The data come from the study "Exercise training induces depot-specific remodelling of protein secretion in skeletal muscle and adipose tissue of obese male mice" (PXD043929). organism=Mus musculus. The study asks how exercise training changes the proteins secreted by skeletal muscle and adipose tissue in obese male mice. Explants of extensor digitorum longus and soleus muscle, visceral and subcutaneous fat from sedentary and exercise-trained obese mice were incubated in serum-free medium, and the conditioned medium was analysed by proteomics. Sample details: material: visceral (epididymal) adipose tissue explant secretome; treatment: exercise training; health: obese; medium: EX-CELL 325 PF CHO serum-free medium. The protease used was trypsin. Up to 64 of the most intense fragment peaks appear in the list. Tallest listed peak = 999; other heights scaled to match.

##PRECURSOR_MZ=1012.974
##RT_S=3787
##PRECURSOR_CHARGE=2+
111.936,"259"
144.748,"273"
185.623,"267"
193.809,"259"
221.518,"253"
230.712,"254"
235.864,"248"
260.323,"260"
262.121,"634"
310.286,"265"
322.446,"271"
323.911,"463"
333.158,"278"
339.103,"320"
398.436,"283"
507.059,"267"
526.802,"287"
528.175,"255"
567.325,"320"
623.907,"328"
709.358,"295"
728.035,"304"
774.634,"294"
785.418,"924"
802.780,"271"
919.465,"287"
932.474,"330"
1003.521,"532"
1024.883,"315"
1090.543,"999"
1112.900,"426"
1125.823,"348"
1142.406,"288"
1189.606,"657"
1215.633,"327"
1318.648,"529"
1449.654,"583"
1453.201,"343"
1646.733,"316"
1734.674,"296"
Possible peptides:
1. FNAENMEVSAFPGDVEIR, probability 90%
PTMs: none; Molecular formula: C88H133N23O30S; Theoretical neutral mass: 2023.9309 Da; Intensity explained: 33%; Backbone bonds with an ion: 8 of 17; Measured neutral mass: 2023.933 Da
Annotation:
* 262.121 = b2
* 333.158 = b3
* 785.418 = y7
* 932.474 = y8
* 1003.521 = y9
* 1090.543 = y10
* 1189.606 = y11
* 1318.648 = y12